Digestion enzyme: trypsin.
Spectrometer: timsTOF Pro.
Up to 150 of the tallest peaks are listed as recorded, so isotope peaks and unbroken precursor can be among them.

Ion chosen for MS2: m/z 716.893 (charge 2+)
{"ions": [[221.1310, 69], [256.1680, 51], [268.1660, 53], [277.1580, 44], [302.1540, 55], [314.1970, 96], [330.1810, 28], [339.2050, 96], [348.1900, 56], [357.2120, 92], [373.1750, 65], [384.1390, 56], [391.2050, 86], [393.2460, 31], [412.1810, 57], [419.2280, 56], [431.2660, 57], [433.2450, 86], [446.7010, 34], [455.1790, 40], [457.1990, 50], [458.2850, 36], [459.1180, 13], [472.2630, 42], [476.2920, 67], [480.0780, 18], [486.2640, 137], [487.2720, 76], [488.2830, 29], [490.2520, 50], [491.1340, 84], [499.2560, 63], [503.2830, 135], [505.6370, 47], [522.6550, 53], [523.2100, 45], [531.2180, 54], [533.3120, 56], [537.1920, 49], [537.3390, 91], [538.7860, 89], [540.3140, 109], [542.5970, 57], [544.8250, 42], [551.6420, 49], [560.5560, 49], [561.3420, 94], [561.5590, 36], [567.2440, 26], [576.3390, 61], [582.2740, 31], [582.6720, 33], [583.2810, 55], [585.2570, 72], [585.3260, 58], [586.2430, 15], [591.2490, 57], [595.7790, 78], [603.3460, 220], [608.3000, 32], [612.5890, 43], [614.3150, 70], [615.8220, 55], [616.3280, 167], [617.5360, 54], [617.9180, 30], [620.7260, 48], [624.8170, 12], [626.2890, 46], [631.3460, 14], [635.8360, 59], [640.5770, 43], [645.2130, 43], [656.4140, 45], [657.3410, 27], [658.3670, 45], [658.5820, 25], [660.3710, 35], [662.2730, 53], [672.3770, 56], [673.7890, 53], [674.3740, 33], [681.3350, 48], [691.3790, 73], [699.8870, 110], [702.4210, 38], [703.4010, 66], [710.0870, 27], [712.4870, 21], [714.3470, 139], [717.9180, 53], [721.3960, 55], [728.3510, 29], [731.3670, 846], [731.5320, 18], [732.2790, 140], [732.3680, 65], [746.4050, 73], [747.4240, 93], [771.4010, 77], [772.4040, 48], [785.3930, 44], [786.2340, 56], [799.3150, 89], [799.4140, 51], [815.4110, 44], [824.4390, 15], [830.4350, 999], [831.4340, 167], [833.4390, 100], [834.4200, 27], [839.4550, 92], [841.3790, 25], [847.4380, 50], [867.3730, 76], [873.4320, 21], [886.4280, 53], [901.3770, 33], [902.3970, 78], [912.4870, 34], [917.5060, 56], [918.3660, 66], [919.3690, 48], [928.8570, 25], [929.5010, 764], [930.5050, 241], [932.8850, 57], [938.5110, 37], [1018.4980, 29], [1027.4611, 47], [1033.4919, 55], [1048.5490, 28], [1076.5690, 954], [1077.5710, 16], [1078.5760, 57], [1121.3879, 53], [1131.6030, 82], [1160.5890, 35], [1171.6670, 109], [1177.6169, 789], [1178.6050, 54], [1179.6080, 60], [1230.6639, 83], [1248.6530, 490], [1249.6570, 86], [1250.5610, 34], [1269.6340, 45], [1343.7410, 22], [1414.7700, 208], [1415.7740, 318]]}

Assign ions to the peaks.
y4 503.2830 | y6 +NN 731.3670 | y7 +V 830.4350 | y8 +V 929.5010 | y9 +F 1076.5690 | y9(2+) 538.7860 | y10 +T 1177.6169 | y11 +A 1248.6530 | b3 +AIA 256.1680 | b4 +T 357.2120 | b6 +FV 603.3460 | b7 +V 702.4210 | y6-NH3 714.3470 | y10-NH3 1160.5890 | y11-H2O(2+) 615.8220 | y12-H2O 1343.7410 | b4-H2O 339.2050 | b5-H2O 486.2640 | b9-H2O 912.4870 | b12-NH3 1269.6340 | int TFV-H2O 330.1810 | int TFV 348.1900 | int ATFV 419.2280 | int IATF 433.2450 | int VNNE 457.1990 | b5-H2O isotope 487.2720 | y6 isotope 732.3680 | y7 isotope 831.4340 | y8 isotope 930.5050 | y9 isotope 1077.5710 | y11 isotope 1249.6570

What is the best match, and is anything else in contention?
AIATFVVNNENLK
Match confidence: 0.99
Not ruled out: none

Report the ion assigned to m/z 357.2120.
m/z 357.2120 is identified as b4, representing the first 4 residues (AIAT), charge 1+.

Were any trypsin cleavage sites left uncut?
None were missed.